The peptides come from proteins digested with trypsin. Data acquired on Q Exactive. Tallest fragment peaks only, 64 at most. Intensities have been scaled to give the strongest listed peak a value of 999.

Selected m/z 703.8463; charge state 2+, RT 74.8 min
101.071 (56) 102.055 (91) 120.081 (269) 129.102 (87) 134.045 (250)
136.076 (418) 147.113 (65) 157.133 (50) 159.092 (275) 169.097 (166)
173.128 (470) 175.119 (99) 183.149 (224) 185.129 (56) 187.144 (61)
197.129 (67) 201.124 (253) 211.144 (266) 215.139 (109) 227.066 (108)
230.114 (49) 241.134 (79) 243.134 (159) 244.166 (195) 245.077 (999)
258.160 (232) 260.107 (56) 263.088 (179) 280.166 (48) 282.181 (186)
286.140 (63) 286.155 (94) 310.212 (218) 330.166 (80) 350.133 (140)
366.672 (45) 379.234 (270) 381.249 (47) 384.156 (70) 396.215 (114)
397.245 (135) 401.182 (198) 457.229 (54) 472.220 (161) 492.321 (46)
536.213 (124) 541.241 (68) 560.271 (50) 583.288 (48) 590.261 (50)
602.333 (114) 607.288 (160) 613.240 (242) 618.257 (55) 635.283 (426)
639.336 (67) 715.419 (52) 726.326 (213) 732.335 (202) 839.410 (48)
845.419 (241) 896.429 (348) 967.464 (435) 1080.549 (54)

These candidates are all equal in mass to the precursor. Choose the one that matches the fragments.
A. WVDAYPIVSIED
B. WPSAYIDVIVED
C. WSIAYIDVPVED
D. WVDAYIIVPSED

WVDAYPIVSIED, choice A. Matches among the b and y ions: 8 for A, 2 for B, 2 for C and 6 for D.

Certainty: 99%
Ion assignments:
  102.055 imm(E)
  134.045 y1
  136.076 imm(Y)
  159.092 imm(W)
  245.077 y2-H2O
  258.160 a2
  263.088 y2
  286.140 int VDA
  286.155 b2
  310.212 int PIV
  330.166 int SIE
  350.133 int DAY
  397.245 int PIVS
  401.182 b3
  472.220 b4
  607.288 a5
  635.283 b5
  732.335 b6
  845.419 b7